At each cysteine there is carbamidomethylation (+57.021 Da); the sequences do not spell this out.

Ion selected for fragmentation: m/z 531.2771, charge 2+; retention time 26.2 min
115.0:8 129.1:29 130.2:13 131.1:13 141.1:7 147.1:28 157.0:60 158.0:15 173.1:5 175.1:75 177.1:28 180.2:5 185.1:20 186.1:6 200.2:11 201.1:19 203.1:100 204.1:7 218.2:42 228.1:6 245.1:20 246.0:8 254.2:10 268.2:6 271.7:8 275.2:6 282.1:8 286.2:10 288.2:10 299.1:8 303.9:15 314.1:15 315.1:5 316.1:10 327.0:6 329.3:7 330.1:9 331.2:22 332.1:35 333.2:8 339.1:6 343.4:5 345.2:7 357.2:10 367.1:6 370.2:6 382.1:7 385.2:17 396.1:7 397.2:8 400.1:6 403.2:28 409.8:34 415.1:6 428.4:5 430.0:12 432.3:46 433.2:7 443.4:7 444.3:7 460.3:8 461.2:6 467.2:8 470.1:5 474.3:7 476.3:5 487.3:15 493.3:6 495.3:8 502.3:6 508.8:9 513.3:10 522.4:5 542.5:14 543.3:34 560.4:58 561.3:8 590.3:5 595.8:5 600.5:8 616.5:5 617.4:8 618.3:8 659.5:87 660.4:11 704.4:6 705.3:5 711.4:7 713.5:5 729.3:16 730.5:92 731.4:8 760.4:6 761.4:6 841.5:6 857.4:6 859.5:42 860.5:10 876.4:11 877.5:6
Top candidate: SDEAVQTLAK (very strong)
Mods: none | Formula: C44H76N12O18 | Matched intensity: 54% | Stretches of unproven order: S1-D2
Peak assignments:
| m/z | ion |
|---|---|
| 129.1 | y1-18 |
| 147.1 | y1 |
| 175.1 | a2 |
| 185.1 | b2-18 |
| 200.2 | y2-18 |
| 203.1 | b2 |
| 218.2 | y2 |
| 314.1 | b3-18 |
| 331.2 | y3 |
| 332.1 | b3 |
| 385.2 | b4-18 |
| 403.2 | b4 |
| 432.3 | y4 |
| 433.2 | y4 isotope |
| 502.3 | b5 |
| 543.3 | y5-17 |
| 560.4 | y5 |
| 561.3 | y5 isotope |
| 659.5 | y6 |
| 660.4 | y6 isotope |
| 730.5 | y7 |
| 841.5 | y8-18 |
| 859.5 | y8 |
| 860.5 | y8 isotope |

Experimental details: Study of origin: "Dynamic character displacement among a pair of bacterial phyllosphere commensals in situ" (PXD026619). The study covers Rhizobium sp. Leaf68 and Sphingomonas sp. Leaf257. The proteins had been digested by trypsin. Fragmentation was carried out by HCD, with Orbitrap Fusion as the instrument. Fragment tolerance: 0.5 m/z.